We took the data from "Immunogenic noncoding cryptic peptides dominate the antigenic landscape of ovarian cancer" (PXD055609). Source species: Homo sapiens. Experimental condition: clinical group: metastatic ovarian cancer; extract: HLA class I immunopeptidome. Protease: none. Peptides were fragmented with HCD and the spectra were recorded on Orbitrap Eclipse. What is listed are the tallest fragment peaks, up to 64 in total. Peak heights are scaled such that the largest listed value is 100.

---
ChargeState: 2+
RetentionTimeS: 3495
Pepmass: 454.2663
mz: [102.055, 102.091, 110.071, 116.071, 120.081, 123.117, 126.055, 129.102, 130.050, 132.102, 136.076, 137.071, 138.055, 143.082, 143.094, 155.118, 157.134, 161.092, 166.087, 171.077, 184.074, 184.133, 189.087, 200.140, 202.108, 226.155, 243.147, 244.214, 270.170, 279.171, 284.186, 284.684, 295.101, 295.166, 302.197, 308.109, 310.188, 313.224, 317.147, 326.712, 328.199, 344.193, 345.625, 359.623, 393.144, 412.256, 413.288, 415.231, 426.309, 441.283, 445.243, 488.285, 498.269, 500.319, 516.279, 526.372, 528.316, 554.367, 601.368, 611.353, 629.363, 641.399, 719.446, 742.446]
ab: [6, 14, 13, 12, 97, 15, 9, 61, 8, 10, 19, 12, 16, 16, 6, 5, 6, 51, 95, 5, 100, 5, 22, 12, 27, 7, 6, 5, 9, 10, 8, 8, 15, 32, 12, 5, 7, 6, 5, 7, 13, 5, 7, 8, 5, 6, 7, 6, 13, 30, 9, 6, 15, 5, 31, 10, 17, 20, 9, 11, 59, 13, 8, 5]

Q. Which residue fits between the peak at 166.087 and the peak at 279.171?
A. Here the gap is 113.084, a match for leucine or isoleucine (L/I) with its residue mass of 113.084.

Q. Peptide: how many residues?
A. Residues: 9.

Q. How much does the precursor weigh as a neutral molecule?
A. Computed: 906.518 Da. Method: (m/z − 1.00728) × 2.

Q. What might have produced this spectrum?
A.
- TSGAKALIF 99%

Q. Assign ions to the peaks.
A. imm F (120.081), a2 (161.092), y1 (166.087), b2-H2O (171.077), b2 (189.087), y2 (279.171), KAL internal (313.224), b4 (317.147), GAKA internal (328.199), SGAK internal (344.193), KALI internal (426.309), b5 (445.243), a6 (488.285), b6-H2O (498.269), b6 (516.279), a7 (601.368), b7-H2O (611.353), b7 (629.363), y7 (719.446), b8 (742.446)

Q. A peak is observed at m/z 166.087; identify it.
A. You are looking at y1 at m/z 166.087, which corresponds to the last residue (F), charge 1+.

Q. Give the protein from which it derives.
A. Long-chain fatty acid transport protein 1 (SLC27A1, Q6PCB7), residues 173 to 181.

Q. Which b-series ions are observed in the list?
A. b2, b4, b5, b6, b7 and b8.